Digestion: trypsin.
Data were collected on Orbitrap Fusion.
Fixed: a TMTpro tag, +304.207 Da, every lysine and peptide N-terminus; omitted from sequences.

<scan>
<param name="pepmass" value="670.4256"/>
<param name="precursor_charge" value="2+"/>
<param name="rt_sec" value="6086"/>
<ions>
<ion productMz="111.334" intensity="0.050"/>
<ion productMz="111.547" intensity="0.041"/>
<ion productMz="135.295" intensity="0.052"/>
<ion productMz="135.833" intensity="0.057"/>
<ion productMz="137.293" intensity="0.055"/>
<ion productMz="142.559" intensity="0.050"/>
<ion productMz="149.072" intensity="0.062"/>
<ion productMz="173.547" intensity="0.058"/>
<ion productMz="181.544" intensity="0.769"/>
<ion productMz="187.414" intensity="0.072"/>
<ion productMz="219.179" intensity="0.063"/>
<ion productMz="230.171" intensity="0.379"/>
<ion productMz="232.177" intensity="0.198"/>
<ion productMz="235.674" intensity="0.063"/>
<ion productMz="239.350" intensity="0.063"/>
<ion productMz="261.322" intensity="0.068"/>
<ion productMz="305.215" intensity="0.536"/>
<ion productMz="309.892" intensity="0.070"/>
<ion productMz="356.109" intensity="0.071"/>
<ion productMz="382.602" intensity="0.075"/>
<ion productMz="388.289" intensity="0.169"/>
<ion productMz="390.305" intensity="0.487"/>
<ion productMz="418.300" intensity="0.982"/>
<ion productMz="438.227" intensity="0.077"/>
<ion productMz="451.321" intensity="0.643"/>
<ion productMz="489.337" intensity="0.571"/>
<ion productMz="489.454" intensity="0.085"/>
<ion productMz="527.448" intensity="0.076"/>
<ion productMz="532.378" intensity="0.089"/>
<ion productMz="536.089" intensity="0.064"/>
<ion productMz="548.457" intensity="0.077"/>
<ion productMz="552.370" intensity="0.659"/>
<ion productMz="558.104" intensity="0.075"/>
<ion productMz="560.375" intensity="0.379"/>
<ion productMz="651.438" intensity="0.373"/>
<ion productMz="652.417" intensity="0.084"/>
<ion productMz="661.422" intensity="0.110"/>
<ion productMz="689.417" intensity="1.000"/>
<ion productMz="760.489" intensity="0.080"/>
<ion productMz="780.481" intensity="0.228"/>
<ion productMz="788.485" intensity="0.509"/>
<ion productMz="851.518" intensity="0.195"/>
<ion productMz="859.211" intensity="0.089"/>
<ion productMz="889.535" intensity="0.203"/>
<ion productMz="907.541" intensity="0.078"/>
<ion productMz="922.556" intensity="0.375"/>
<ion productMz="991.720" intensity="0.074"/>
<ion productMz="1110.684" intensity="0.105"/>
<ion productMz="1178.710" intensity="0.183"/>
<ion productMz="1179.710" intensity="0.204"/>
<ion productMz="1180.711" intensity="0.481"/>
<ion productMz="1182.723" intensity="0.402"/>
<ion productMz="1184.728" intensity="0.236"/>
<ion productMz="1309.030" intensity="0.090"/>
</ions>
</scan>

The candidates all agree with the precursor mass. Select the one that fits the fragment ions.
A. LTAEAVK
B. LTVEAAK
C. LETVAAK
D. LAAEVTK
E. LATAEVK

D

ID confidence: near certain
Ion assignments:
m/z 305.215: whole tag
m/z 390.305: a(1)
m/z 418.300: b(1)
m/z 451.321: y(1)
m/z 489.337: b(2)
m/z 532.378: a(3)
m/z 552.370: y(2)
m/z 560.375: b(3)
m/z 651.438: y(3)
m/z 661.422: parent-H2O^2+
m/z 689.417: b(4)
m/z 760.489: a(5)
m/z 780.481: y(4)
m/z 788.485: b(5)
m/z 851.518: y(5)
m/z 889.535: b(6)
m/z 922.556: y(6)